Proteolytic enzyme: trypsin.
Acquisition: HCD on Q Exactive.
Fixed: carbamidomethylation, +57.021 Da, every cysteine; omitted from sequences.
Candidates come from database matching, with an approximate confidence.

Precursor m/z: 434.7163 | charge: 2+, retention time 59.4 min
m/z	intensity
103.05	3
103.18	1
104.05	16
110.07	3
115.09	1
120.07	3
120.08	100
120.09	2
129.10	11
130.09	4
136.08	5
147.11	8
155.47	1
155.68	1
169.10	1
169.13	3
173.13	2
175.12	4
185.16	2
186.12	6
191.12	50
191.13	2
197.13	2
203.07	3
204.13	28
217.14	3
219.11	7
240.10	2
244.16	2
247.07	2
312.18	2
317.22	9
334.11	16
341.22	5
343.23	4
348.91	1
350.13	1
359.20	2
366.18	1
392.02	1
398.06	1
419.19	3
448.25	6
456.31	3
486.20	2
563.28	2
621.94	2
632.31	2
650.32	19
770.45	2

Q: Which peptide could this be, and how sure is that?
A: AFSDMIGK
How sure: very high, 99%

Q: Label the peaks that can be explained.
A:
mz,ion
104.05,M immonium
120.08,F immonium
129.10,y1-H2O
130.09,y1-NH3
147.11,y1
186.12,y2-H2O
191.12,a2
203.07,internal SD
204.13,y2
219.11,b2
247.07,internal DM
317.22,y3
334.11,internal SDM
350.13,internal FSD
448.25,y4
650.32,y6

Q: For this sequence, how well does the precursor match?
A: Theoretical m/z 434.7153; mass error +2.3 ppm.